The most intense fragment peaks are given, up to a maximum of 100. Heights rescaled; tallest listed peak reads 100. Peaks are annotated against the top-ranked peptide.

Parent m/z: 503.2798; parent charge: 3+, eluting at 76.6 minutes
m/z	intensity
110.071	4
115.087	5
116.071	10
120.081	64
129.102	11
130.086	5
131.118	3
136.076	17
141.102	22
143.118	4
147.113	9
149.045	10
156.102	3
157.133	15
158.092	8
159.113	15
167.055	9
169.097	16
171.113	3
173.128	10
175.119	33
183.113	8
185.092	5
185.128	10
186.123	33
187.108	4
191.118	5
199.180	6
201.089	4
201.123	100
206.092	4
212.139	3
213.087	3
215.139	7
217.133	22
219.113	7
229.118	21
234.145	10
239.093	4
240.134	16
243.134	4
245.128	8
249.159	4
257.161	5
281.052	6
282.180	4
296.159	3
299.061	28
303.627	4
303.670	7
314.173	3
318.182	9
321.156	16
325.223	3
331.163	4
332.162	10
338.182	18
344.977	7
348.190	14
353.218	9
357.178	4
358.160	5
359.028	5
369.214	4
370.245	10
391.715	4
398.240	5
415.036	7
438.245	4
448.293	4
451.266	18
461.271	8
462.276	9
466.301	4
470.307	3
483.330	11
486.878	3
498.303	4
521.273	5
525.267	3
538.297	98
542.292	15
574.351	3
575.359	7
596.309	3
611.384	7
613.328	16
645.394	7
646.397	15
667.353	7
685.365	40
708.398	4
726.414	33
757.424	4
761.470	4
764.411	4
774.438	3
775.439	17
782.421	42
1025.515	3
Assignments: 175.119: y1 +R, 338.182: y2 +Y, 451.266: y3 +L, 538.297: y4 +S, 685.365: y5 +F, 782.421: y6 +P, 391.715: y6++, 185.128: b2 +LA, 370.245: b3 +K(cam), 483.330: b4 +L, 611.384: b5 +Q, 726.414: b6 +D, 667.353: b11++, 158.092: y1-NH3, 321.156: y2-NH3, 521.273: y4-NH3, 764.411: y6-H2O, 353.218: b3-NH3, 466.301: b4-NH3, 708.398: b6-H2O, 157.133: a2, 173.128: internal-SL-CO, 183.113: internal-SL-H2O, 185.092: internal-DP-CO, 201.123: internal-SL, 213.087: internal-DP, 217.133: internal-PF-CO, 245.128: internal-PF, 257.161: internal-AK(cam), 332.162: internal-PFS, 348.190: internal-FSL, 357.178: internal-LQD, 498.303: internal-AK(cam)LQ, 542.292: internal-K(cam)LQD, 120.081: Imm-F, 136.076: Imm-Y
Sequence: LAK(cam)LQDPFSLYR, 65% or (cam)-LAKLQDPFSLYR, 10% or other, 25%
The doubt is over which residue is modified.
Observed mass: 1506.818 Da

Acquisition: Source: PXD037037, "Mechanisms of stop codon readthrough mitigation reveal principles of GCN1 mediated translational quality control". Species in the dataset: Caenorhabditis elegans and Homo sapiens. The protease here was trypsin. The instrument was Q Exactive HF, and the fragmentation method was HCD.